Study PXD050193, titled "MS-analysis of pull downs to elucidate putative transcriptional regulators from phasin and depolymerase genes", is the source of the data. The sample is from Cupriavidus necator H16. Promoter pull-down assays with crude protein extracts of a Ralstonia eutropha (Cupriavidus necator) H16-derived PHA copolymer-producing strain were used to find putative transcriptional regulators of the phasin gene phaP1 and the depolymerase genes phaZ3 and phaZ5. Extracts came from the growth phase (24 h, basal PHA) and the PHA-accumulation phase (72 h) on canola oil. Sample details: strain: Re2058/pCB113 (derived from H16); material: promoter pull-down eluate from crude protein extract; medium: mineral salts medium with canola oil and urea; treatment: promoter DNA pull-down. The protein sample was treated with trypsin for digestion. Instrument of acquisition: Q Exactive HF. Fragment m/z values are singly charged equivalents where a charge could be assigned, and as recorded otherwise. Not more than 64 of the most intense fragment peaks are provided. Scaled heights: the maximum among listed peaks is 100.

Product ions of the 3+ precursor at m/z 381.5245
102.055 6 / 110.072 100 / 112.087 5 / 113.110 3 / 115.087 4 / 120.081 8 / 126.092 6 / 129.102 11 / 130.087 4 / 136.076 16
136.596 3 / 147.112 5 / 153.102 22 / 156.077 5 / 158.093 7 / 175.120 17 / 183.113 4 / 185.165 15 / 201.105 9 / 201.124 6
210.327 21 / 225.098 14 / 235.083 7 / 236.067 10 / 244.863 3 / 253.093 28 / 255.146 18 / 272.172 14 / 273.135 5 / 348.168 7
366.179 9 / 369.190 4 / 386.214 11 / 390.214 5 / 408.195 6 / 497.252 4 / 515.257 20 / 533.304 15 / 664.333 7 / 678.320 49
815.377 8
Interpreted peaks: 102.055 (imm. E) | 110.072 (imm. H) | 112.087 (imm. R-NH3) | 136.076 (imm. Y) | 158.093 (y1-NH3+) | 175.120 (y1+) | 185.165 (a2+) | 225.098 (int. DH-CO) | 253.093 (int. DH) | 255.146 (y2-NH3+) | 272.172 (y2+) | 366.179 (int. LDH) | 369.190 (y3-NH3+) | 386.214 (y3+) | 408.195 (y6++) | 497.252 (y4-H2O+) | 515.257 (y4+) | 678.320 (y5+) | 815.377 (y6+)
Interpretation: VLDHYENPR
Reliability: 99%
Modifications: none
Theoretical neutral mass: 1141.5516 Da
Bonds covered: 6 of 8
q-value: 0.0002
Protein: Iron-sulfur cluster assembly scaffold protein IscU (iscU, Q0KCH1)
Taxon: Cupriavidus necator